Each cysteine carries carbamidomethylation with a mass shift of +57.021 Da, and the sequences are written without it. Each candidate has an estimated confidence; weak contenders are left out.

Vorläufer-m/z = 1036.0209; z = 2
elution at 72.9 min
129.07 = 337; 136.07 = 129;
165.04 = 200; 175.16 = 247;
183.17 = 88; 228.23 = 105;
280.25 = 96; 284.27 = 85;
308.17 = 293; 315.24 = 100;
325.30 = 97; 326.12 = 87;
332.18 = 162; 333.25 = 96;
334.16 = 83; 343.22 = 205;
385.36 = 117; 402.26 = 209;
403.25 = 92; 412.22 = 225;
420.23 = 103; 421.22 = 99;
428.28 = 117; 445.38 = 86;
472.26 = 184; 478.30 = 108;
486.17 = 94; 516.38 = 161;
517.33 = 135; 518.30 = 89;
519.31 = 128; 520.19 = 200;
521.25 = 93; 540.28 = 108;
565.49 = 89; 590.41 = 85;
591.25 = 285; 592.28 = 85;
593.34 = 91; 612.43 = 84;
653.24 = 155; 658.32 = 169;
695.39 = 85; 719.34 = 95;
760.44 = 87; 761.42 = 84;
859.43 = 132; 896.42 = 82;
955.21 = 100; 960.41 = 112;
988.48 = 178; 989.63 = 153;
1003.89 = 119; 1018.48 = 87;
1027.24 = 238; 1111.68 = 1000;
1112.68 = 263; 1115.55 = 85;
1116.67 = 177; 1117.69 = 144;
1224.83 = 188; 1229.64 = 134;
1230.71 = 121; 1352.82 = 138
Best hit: M[+15.9949]CPDAQGALPGSVISVSPLR
Probability: 0.99
Calculated mass: 2070.0238 Da
Bonds covered: 10 of 19
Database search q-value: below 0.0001
Precursor neutral mass: 2070.027 Da
Order not fixed by the main ion series: M1-C2, P3-D4, G7-A8, P10-I14, S15-V16, P18-L19
Annotated peaks: 175.16 (y1), 308.17 (b2), 385.36 (y3), 472.26 (y4), 520.19 (b4), 521.25 (b4 iso1), 591.25 (b5), 592.28 (b5 iso1), 658.32 (y6), 719.34 (b6), 960.41 (b9), 1027.24 (parent-H2O++), 1111.68 (y11), 1112.68 (y11 iso1), 1224.83 (y12), 1352.82 (y14)

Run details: The sample: organism: Salmonella enterica serovar Typhimurium; material: cells; medium: M9CA medium with glucose. The peptides come from proteins digested with trypsin. The instrument used was Orbitrap Fusion Lumos. Fragment masses are of low resolution, good to about 0.5 m/z.